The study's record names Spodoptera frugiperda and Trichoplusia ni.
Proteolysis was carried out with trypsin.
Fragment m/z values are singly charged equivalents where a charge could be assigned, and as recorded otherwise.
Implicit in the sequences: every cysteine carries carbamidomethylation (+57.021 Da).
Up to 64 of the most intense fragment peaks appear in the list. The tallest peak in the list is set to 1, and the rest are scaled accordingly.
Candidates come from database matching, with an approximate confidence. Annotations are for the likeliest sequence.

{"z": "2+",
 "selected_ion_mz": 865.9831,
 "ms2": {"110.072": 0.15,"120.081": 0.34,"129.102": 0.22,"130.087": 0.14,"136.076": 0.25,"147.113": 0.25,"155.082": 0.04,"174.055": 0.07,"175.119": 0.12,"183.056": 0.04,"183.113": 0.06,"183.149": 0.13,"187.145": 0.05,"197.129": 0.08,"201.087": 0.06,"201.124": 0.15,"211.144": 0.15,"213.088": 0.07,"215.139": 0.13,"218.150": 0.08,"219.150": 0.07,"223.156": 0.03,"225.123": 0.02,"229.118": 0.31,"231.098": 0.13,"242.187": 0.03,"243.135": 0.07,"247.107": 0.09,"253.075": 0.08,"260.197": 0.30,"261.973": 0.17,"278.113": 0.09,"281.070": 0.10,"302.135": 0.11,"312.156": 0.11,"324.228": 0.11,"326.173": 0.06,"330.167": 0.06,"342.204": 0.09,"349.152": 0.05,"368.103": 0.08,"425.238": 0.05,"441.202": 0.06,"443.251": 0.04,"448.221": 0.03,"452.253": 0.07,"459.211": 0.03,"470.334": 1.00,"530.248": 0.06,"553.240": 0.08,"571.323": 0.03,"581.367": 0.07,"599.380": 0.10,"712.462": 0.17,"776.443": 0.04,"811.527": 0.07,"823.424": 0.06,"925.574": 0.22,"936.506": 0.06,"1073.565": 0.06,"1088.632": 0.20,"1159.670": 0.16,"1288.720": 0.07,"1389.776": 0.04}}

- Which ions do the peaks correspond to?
  y4 = 470.334, b2 = 229.118, y2 = 260.197, imm(Y) = 136.076, y1 = 147.113, y8 = 925.574, y1-H2O = 129.102, y9 = 1088.632, y6 = 712.462, y10 = 1159.670, a2 = 201.124, internal-PI = 211.144, y1-NH3 = 130.087, internal-PI-CO = 183.149, internal-LT = 215.139, internal-TE = 231.098, internal-PIL = 324.228, internal-TEA = 302.135, internal-DLT-H2O = 312.156, y5 = 599.380, b3 = 342.204, internal-YN = 278.113, internal-LT-H2O = 197.129, y11 = 1288.720, internal-TE-H2O = 213.088, y7 = 811.527, y5-H2O = 581.367, internal-LE = 243.135, internal-DLT = 330.167, internal-EA = 201.087, internal-LT-CO = 187.145, internal-AYN = 349.152, b4-H2O = 425.238, b4 = 443.251, y12 = 1389.776, y2-H2O = 242.187, internal-DLTE = 459.211, internal-AYNV = 448.221, internal-LE-H2O = 225.123

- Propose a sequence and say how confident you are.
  {"LDLTEAYNVLEPILK": "99%"}